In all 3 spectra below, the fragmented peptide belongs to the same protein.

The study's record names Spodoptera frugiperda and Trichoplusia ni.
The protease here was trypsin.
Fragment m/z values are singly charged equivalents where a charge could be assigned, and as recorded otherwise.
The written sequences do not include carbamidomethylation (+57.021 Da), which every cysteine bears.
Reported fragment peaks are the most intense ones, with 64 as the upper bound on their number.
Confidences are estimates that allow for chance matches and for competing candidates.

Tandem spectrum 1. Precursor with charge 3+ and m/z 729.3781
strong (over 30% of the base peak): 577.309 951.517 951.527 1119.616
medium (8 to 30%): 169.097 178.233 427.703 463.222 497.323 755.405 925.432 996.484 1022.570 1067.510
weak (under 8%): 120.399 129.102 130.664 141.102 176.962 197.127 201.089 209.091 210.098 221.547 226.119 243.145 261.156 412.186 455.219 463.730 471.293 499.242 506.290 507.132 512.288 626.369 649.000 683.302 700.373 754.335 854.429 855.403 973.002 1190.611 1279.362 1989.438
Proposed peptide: NKPQADAEAAAPAPVEEPKPR
Match confidence: 0.99
Annotated peaks:
141.10 → internal AP-CO
169.10 → internal AP
197.13 → internal PV
201.09 → internal AE
226.12 → b_2-NH3
243.15 → b_2
412.19 → internal PQAD
427.70 → b_8^2+
463.22 → b_9^2+
497.32 → y_4
626.37 → y_5
755.41 → y_6
925.43 → b_9
951.53 → y_8
996.48 → b_10
1022.57 → y_9
1067.51 → b_11
1119.62 → y_10

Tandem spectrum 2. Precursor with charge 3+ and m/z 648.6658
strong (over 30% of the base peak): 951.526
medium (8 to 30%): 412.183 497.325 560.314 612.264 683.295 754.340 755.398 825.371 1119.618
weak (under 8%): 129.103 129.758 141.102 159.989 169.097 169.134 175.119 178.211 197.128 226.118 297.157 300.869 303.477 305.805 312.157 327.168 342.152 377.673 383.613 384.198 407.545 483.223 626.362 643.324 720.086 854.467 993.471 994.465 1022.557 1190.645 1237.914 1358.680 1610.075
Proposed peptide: PQADAEAAAPAPVEEPKPR
Match confidence: 0.99
Annotated peaks:
141.10 → internal AP-CO
169.10 → internal AP
169.13 → internal PV-CO
175.12 → y_1
197.13 → internal PV
226.12 → b_2
297.16 → b_3
412.18 → b_4
483.22 → b_5
497.33 → y_4
560.31 → y_10^2+
612.26 → b_6
626.36 → y_5
683.30 → b_7
754.34 → b_8
755.40 → y_6
825.37 → b_9
854.47 → y_7
951.53 → y_8
993.47 → b_11
1022.56 → y_9
1119.62 → y_10
1190.65 → y_11

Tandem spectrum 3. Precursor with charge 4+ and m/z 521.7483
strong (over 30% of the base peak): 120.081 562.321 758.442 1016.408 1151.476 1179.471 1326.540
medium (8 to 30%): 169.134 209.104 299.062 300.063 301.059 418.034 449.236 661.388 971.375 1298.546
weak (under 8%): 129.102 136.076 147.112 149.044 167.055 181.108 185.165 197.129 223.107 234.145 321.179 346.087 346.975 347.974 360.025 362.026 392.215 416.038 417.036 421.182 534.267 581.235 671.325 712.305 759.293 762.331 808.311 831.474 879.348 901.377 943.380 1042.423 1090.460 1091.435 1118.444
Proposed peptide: HAPDIHN[Deamidated]DDYFPVLGASSK
Match confidence: 0.95
Annotated peaks:
120.08 → imm. F
129.10 → y_1-H2O
136.08 → imm. Y
147.11 → y_1
169.13 → internal PV-CO
181.11 → a_2
197.13 → internal PV
209.10 → b_2
234.15 → y_2
321.18 → y_3
346.09 → internal N[Deamidated]DD
392.22 → y_4
421.18 → b_4
449.24 → y_5
534.27 → b_5
562.32 → y_6
581.24 → b_10-H2O^2+
661.39 → y_7
671.33 → b_6
712.31 → b_12^2+
758.44 → y_8
901.38 → b_8
1016.41 → b_9
1151.48 → a_10
1179.47 → b_10
1298.55 → a_11
1326.54 → b_11

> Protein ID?
Protein CDV3 homolog (LOC113504094, A0A7E5WMP0, Trichoplusia ni).

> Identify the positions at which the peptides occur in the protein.
NKPQADAEAAAPAPVEEPKPR (112-132), PQADAEAAAPAPVEEPKPR (114-132), HAPDIHNDDYFPVLGASSK (158-176).

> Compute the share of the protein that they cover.
40 of 214 residues covered (19%).